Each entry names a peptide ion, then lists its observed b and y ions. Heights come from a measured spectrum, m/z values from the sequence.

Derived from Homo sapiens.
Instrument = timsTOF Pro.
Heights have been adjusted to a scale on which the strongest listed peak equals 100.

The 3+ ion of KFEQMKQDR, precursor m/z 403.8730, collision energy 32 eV
mz=276.171 h=85 id=b2
mz=405.213 h=100 id=b3
mz=418.204 h=89 id=y3
mz=546.299 h=84 id=y4
mz=677.340 h=81 id=y5
mz=805.398 h=67 id=y6

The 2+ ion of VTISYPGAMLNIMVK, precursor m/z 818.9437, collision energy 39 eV
mz=401.239 h=81 id=b4
mz=490.306 h=74 id=y4
mz=564.303 h=99 id=b5
mz=604.349 h=74 id=y5
mz=717.433 h=95 id=y6
mz=848.473 h=72 id=y7
mz=919.510 h=80 id=y8
mz=976.532 h=100 id=y9
mz=1073.585 h=74 id=y10
mz=1236.648 h=98 id=y11
mz=1323.680 h=63 id=y12

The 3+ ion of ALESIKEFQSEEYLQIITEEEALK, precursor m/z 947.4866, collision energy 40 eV
mz=260.197 h=60 id=y2
mz=514.287 h=21 id=b5
mz=589.319 h=26 id=y5
mz=631.817 h=34 id=b11^2+
mz=696.338 h=100 id=b12^2+
mz=718.362 h=11 id=y6
mz=777.870 h=22 id=b13^2+
mz=819.409 h=25 id=y7
mz=898.441 h=55 id=b15^2+
mz=932.494 h=29 id=y8
mz=961.983 h=36 id=y16^2+
mz=1045.578 h=29 id=y9
mz=1133.584 h=4 id=b10

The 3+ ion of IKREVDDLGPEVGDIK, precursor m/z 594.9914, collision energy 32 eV
mz=260.197 h=100 id=y2
mz=371.216 h=35 id=b6^2+
mz=375.224 h=28 id=y3
mz=428.730 h=36 id=b7^2+
mz=432.245 h=23 id=y4
mz=464.261 h=3 id=y9^2+
mz=513.783 h=36 id=b9^2+
mz=531.314 h=20 id=y5
mz=660.356 h=18 id=y6
mz=741.425 h=19 id=b6
mz=757.409 h=32 id=y7
mz=814.430 h=40 id=y8
mz=835.441 h=27 id=y15^2+
mz=856.452 h=19 id=b7
mz=927.515 h=3 id=y9
mz=969.536 h=12 id=b8
mz=1026.558 h=25 id=b9

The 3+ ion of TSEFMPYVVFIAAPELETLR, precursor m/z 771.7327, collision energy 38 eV
mz=189.087 h=6 id=b2
mz=429.240 h=90 id=y7^2+
mz=465.198 h=48 id=b4
mz=518.293 h=42 id=y4
mz=596.238 h=45 id=b5
mz=631.377 h=92 id=y5
mz=693.291 h=18 id=b6
mz=760.420 h=44 id=y6
mz=856.355 h=53 id=b7
mz=857.473 h=100 id=y7
mz=859.480 h=54 id=y15^2+
mz=928.510 h=41 id=y8
mz=955.423 h=58 id=b8
mz=998.534 h=44 id=y17^2+
mz=999.547 h=85 id=y9
mz=1054.491 h=26 id=b9
mz=1112.631 h=38 id=y10
mz=1259.699 h=16 id=y11
mz=1358.768 h=36 id=y12

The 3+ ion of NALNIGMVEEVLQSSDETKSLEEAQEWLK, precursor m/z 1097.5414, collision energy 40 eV
mz=299.171 h=5 id=b3
mz=413.214 h=100 id=b4
mz=526.298 h=74 id=b5
mz=583.320 h=83 id=b6
mz=714.360 h=51 id=b7
mz=940.450 h=45 id=y16^2+
mz=942.471 h=36 id=b9
mz=1061.021 h=50 id=y18^2+
mz=1130.062 h=49 id=b21^2+
mz=1194.584 h=56 id=b22^2+
mz=1239.598 h=52 id=y21^2+
mz=1259.105 h=44 id=b23^2+
mz=1383.163 h=64 id=y24^2+
mz=1439.705 h=41 id=y25^2+
mz=1496.726 h=52 id=y26^2+

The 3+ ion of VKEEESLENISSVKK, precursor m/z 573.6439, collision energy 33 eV
mz=228.171 h=57 id=b2
mz=548.340 h=70 id=y5
mz=615.298 h=86 id=b5
mz=617.338 h=16 id=y11^2+
mz=629.812 h=100 id=b11^2+
mz=661.424 h=86 id=y6
mz=702.330 h=59 id=b6
mz=775.467 h=30 id=y7
mz=815.415 h=17 id=b7
mz=904.510 h=46 id=y8
mz=944.457 h=60 id=b8
mz=1058.500 h=19 id=b9
mz=1104.626 h=42 id=y10
mz=1171.584 h=9 id=b10